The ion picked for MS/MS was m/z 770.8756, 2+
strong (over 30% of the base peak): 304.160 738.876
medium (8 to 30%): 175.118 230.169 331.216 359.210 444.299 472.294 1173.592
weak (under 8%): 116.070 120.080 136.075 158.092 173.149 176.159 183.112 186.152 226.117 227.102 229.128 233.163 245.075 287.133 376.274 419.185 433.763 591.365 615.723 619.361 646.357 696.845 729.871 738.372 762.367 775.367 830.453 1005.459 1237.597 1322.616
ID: (tmt)-EIFM(ox)QVEDER (very strong)
Mods: a TMT 6/10/11-plex tag on the N-terminus and oxidation on M4
Calculated mass: 1539.7442 Da
Precursor error: -4.9 ppm
Bonds covered: 6 of 9
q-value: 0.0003
Order taken from the database: M4-E7
Fragment matches: precursor-CH4SO++ 738.876, y(2) 304.160, cleaved tag 230.169, b(1) 359.210, b(2) 472.294, a(1) 331.216, y(1) 175.118, b(8)-CH4SO 1173.592, a(2) 444.299, a(3) 591.365, Imm-F 120.080, b(8) 1237.597, y(3) 419.185, y(8)-CH4SO 1005.459, precursor-NH3++ 762.367, y(1)-NH3 158.092, b(3) 619.361, b(5)-CH4SO 830.453, internal-ED 245.075, y(2)-NH3 287.133

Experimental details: The study covers Mus musculus and Rattus norvegicus. Digestion protease: trypsin. Data were collected on Q Exactive HF.